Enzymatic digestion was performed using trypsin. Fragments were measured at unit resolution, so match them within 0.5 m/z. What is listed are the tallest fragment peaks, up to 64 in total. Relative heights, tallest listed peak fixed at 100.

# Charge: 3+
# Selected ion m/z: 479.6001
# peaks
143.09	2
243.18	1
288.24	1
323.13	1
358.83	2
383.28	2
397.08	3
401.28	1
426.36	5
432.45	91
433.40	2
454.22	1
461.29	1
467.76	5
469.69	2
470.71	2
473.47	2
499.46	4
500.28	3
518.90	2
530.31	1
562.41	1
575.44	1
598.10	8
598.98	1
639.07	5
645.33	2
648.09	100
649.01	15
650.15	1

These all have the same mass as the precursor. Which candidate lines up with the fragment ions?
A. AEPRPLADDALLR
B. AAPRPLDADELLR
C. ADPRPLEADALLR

Choice B, AAPRPLDADELLR. Matched b and y ions by option: 5 for A, 13 for B and 6 for C.

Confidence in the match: 99%
Annotation: 648.09 -> y11++, 432.45 -> y11+++, 143.09 -> b2+, 397.08 -> b8++, 639.07 -> y11-H2O++